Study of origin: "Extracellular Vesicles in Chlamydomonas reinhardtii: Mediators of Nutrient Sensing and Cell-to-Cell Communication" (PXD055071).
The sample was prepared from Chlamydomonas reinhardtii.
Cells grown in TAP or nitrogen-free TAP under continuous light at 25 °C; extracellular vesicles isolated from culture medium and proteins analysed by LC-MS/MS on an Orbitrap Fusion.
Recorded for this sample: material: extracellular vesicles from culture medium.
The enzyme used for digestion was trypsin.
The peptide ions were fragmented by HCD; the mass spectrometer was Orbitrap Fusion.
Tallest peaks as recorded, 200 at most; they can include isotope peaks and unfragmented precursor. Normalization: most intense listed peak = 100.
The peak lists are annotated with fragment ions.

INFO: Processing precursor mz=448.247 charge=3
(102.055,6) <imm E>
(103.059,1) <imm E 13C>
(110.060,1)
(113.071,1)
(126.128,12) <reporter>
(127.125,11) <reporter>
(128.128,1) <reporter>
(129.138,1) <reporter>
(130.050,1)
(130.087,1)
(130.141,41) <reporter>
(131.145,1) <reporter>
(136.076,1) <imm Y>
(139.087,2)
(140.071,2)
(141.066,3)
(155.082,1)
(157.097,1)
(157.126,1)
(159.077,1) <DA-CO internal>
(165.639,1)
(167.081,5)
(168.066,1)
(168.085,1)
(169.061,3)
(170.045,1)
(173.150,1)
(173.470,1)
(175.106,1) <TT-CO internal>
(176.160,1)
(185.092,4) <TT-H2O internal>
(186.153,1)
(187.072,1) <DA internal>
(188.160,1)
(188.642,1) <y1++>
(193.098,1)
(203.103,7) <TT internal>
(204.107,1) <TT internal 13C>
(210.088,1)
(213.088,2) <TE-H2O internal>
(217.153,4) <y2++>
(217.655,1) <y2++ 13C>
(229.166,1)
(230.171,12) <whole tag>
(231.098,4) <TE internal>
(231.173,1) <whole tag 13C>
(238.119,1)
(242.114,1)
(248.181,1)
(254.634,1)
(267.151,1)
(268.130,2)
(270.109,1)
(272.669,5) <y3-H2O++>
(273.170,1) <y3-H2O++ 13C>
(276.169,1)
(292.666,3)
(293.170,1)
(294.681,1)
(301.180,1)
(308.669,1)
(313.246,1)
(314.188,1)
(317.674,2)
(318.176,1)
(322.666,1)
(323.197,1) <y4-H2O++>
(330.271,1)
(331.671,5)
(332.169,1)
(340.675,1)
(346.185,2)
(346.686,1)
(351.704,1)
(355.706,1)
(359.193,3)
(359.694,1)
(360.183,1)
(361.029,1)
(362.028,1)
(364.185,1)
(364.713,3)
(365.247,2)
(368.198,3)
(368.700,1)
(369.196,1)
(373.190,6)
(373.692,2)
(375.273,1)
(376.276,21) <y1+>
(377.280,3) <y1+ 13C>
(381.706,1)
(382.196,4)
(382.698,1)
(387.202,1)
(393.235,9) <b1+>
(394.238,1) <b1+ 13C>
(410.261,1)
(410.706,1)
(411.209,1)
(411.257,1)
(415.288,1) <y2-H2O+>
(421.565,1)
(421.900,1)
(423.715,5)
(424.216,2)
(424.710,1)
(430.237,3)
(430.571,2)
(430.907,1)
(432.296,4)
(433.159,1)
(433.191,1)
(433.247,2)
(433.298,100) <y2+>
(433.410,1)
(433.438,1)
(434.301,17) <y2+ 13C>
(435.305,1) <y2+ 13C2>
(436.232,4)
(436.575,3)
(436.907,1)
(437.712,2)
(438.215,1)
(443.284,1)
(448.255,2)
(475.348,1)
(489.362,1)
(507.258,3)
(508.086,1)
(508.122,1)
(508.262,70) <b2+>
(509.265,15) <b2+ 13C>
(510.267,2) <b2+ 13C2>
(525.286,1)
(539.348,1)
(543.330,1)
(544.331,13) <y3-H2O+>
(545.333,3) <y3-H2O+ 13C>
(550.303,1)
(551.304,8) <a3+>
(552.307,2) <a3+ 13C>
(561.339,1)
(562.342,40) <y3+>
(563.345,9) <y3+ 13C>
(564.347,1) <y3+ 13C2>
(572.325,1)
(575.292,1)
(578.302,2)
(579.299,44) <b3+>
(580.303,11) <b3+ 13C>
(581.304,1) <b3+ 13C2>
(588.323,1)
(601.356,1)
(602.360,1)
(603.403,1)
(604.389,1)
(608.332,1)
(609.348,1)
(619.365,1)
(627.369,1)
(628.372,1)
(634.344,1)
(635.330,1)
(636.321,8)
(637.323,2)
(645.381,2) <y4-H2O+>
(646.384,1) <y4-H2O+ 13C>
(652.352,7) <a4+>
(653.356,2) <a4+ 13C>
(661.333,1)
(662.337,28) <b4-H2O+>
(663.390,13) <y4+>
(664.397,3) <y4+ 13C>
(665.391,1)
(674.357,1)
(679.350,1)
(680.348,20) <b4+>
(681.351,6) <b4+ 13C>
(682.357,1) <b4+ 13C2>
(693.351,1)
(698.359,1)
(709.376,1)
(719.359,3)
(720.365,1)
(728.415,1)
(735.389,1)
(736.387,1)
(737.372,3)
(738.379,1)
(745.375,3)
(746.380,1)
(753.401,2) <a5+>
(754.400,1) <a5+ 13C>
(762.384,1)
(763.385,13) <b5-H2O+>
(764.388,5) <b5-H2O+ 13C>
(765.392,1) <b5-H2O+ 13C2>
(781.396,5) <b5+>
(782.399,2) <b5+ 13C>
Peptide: [+229.1629]-YDATTEGK[+229.1629]
ID confidence: 99%
Modifications: a TMT 6/10/11-plex tag on the N-terminus and a TMT 6/10/11-plex tag on K8 | Theoretical neutral mass: 1341.7182 Da | Intensity explained: 78% | From protein: Fructose-bisphosphate aldolase 1, chloroplastic (ALDCHL, Q42690) | Position in protein: 357-364 | Taxon: Chlamydomonas reinhardtii | Order not shown by the fragments: none